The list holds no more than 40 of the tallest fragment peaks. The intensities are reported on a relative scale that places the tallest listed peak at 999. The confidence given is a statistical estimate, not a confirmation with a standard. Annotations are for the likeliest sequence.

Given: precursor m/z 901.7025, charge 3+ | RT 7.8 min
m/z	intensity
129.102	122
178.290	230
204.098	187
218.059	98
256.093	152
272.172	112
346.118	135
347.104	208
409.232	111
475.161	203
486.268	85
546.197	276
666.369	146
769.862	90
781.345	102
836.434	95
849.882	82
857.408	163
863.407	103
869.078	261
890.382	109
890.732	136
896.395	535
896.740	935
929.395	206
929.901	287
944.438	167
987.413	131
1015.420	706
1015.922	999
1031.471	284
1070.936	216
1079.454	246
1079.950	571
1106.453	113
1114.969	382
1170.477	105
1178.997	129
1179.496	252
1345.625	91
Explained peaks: y2 272.172 | int. GC[+57.0215]Q 346.118 | b3 347.104 | y3 409.232 | b4 475.161 | b5 546.197 | y5 666.369 | y15²⁺ 929.395 | y15²⁺ iso1 929.901 | y17²⁺ 1015.420 | y17²⁺ iso1 1015.922 | y18-NH3²⁺ 1070.936 | y18²⁺ 1079.454 | y18²⁺ iso1 1079.950 | y19-NH3²⁺ 1106.453 | y19²⁺ 1114.969 | y20-NH3²⁺ 1170.477 | y20²⁺ 1178.997 | y20²⁺ iso1 1179.496
Best hit: [+42.0106]-SGC[+57.0215]QAQGDC[+57.0215]C[+57.0215]SRPC[+57.0215]GAQDKEHPR
Reliability: 90%
Elemental formula: C102H163N39O40S4; Error: +2.0 ppm; Share of listed intensity explained: 57%; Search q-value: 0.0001; Source protein: Methylthioribulose-1-phosphate dehydratase (Apip, Q9WVQ5); Neutral mass: 2702.086 Da; Residues the ladder does not order: S1-C3, G7-D8, C9-D18, K19-E20, P22-R23

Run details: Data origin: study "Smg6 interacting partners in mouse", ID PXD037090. The sample under study is from Mus musculus. Sample conditions: material: chromatoid body from testis; genotype: Smg6 germ-cell conditional knockout (Ngn3-Cre); extract: DDX4 immunoprecipitation (chromatoid body isolation). The sample was digested using trypsin. The mass spectrometer used was LTQ Orbitrap Elite, with HCD as the fragmentation method.